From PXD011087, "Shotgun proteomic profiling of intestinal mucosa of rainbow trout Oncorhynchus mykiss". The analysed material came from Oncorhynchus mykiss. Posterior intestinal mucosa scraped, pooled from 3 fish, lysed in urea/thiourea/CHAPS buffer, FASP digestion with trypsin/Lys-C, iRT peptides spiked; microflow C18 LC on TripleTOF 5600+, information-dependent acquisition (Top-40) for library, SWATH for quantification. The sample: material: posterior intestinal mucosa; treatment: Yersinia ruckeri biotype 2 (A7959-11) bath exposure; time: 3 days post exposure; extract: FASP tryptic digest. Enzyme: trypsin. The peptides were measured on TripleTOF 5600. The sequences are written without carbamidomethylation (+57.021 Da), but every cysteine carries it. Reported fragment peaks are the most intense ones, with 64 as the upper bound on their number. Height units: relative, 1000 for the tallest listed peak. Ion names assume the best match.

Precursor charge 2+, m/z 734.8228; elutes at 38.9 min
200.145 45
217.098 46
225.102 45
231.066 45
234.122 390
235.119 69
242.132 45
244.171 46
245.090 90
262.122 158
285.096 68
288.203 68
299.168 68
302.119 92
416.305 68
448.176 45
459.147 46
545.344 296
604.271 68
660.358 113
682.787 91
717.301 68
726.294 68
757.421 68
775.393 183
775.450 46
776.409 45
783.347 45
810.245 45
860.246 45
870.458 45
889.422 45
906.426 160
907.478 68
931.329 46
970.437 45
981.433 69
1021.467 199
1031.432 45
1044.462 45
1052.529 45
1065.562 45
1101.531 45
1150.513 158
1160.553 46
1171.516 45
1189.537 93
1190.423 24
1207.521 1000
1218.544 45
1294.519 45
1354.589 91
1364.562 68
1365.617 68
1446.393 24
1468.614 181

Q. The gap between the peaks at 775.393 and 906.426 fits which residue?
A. The residue matching the gap of 131.033 is methionine (M), residue mass 131.040.

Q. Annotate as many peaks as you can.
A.
1207.52  y10+
234.12  a2+
545.34  y4+
1021.47  y8+
775.39  y6+
906.43  y7+
262.12  b2+
1150.51  y9+
660.36  y5+
1189.54  y10-H2O+
302.12  b3-NH3+
1354.59  y11+
245.09  b2-NH3+
288.20  y2+
416.31  y3+
604.27  y10++
448.18  b4+
889.42  y7-NH3+
1294.52  b11+

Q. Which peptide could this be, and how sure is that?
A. NFGEDMDDEKLR (prob. 99%)

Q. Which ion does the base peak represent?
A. Peak m/z 1207.521 -> y10+: the last 10 residues (GEDMDDEKLR), charge 1+.

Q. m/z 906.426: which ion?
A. The peak at m/z 906.426 belongs to y7+, i.e. the last 7 residues (MDDEKLR), charge 1+.